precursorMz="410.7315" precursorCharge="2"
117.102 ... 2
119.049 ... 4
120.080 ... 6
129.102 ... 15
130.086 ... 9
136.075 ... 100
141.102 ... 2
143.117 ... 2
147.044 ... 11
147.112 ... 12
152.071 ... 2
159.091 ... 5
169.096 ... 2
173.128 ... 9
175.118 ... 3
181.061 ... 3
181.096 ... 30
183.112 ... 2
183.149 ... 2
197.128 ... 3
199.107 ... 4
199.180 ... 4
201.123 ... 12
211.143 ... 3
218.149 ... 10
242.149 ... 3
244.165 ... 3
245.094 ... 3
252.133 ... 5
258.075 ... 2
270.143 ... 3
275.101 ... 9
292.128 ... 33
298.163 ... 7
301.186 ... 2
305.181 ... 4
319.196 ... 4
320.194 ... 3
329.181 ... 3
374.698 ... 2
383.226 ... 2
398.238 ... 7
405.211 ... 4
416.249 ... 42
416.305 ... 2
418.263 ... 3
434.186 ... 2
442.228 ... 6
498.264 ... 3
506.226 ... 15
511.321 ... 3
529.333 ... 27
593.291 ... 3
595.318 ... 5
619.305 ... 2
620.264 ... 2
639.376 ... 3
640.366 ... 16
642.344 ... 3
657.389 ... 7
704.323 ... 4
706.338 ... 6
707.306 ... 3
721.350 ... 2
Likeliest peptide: YQIPTAK
Confidence: firm
Lower-ranked matches: none in contention
Modifications: none | Error: -0.7 ppm | Neutral mass: 819.448 Da | Order not fixed by the main ion series: none
Fragment matches: 129.102 -> y1-18; 130.086 -> y1-17; 136.075 -> Imm-Y; 147.112 -> y1; 181.096 -> int. PT-18; 183.149 -> int. IP-28; 199.107 -> int. PT; 201.123 -> y2-17; 211.143 -> int. IP; 218.149 -> y2; 242.149 -> int. QI; 252.133 -> int. PTA-18; 270.143 -> int. PTA; 275.101 -> b2-17; 292.128 -> b2; 301.186 -> y3-18; 319.196 -> y3; 320.194 -> y6-18^2+; 383.226 -> int. IPTA; 398.238 -> y4-18; 405.211 -> b3; 416.249 -> y4; 511.321 -> y5-18; 529.333 -> y5; 639.376 -> y6-18; 640.366 -> y6-17; 657.389 -> y6

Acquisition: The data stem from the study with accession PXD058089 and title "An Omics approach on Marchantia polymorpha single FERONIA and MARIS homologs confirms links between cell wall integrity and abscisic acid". Species of origin: Marchantia polymorpha. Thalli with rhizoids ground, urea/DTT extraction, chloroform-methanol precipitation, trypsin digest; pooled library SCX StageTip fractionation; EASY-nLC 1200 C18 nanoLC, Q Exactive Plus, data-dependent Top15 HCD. Cleaved with trypsin. Spectra were acquired by HCD fragmentation; the instrument was Q Exactive Plus.